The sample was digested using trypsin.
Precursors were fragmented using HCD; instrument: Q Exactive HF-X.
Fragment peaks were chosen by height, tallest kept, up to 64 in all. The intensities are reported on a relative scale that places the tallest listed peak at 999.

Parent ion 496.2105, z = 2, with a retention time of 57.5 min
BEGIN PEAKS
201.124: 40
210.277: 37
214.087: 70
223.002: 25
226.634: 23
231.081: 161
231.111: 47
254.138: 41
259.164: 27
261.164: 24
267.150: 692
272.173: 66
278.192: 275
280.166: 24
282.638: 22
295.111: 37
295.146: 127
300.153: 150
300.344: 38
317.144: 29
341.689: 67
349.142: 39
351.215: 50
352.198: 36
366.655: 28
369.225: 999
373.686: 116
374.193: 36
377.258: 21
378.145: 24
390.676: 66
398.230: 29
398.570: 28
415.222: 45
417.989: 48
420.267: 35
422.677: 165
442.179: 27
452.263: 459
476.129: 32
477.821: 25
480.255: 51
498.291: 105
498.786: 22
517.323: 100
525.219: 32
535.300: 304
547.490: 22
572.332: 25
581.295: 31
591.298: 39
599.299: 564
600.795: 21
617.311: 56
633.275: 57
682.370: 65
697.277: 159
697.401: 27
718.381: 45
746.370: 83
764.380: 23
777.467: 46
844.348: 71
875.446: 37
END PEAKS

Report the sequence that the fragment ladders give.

Precursor neutral mass is 990.406 Da (m/z 496.2105, charge state 2+).

y ladder (C-terminus first), start = water + proton (19.018):
y2 272.173: +253.155 = a gap that could be P + R
y3 369.225: +97.052 = P
y? 697.277: +328.052 = unidentified residues
y? 844.348: +147.071 = F
What remains between the final y ion and the whole peptide (MH+)? 147.07 = F

b-ion series, N-terminus onward, starting at 1.007 (a proton):
b2 295.146: +294.139 = a mass that would fit F + F
b3 442.179: +147.033 = M(+15.99)

Given the precursor mass, the b ion at 442.179 and the y ion at 369.225 break bonds that are 181.02 apart: T(+79.97)

Together the steps give FFM(ox)T(ph)P<253.155>, with each open stretch written as its mass.

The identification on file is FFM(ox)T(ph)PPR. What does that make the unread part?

PR accounts for the 253.155 gap (calc. 253.154).
Calculated mass 990.403 Da; observed 990.406 Da.

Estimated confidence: secure, 99%
Explained peaks:
226.634 y4-H3PO4 2+
267.150 a2
272.173 y2
295.111 internal-FM(ox)
295.146 b2
300.153 y5-H3PO4 2+
317.144 y5-CH4SO 2+
349.142 y5 2+
351.215 y3-H2O
352.198 y3-NH3
369.225 y3
373.686 y6-H3PO4 2+
390.676 y6-CH4SO 2+
422.677 y6 2+
442.179 b3
452.263 y4-H3PO4
476.129 internal-FM(ox)T(ph)
525.219 b4-H3PO4
599.299 y5-H3PO4
633.275 y5-CH4SO
697.277 y5
746.370 y6-H3PO4
844.348 y6